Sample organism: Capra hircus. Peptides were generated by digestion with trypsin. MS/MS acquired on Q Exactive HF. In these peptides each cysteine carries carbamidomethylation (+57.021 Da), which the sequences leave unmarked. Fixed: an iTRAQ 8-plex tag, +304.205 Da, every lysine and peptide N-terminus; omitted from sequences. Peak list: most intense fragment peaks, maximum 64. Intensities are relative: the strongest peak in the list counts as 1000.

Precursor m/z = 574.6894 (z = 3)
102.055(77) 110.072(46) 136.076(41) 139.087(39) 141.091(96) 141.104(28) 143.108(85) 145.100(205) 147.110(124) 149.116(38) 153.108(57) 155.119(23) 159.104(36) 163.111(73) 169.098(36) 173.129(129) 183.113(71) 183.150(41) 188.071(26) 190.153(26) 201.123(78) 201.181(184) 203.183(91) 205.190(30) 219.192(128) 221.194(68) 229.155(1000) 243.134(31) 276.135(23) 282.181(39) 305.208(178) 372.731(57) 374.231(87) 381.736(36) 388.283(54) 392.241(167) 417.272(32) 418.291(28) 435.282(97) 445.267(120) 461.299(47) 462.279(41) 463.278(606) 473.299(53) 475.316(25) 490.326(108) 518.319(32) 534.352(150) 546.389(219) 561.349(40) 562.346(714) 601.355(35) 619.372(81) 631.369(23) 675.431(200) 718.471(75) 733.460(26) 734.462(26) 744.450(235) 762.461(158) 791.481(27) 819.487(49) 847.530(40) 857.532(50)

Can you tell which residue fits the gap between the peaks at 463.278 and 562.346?
Spacing 99.068 -> valine (V), residue mass 99.068.

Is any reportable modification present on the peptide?
None.

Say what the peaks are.
229.155 [y2], 562.346 [b3], 463.278 [b2], 744.450 [b5-H2O], 675.431 [b4], 305.208 [cleaved tag], 392.241 [b1], 762.461 [b5], 534.352 [a3], 173.129 [IS-CO internal], 445.267 [b2-H2O], 490.326 [GK internal], 435.282 [a2], 201.123 [IS internal], 102.055 [imm(E)], 718.471 [y4], 183.113 [IS-H2O internal], 857.532 [b6-H2O], 243.134 [LE internal], 734.462 [a5]

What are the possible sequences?
1. SAVISLEGKPL (prob. 99%)

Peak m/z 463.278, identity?
The peak at m/z 463.278 belongs to b2, i.e. the first 2 residues (SA), charge 1+.

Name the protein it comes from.
Cofilin 1 (CFL1, A0A452FYV6), residues 155 to 165; number of other genes with the same peptide: 1.

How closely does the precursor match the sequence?
From the calculated m/z, 574.6922, an error of -4.9 ppm follows.

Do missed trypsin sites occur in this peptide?
No.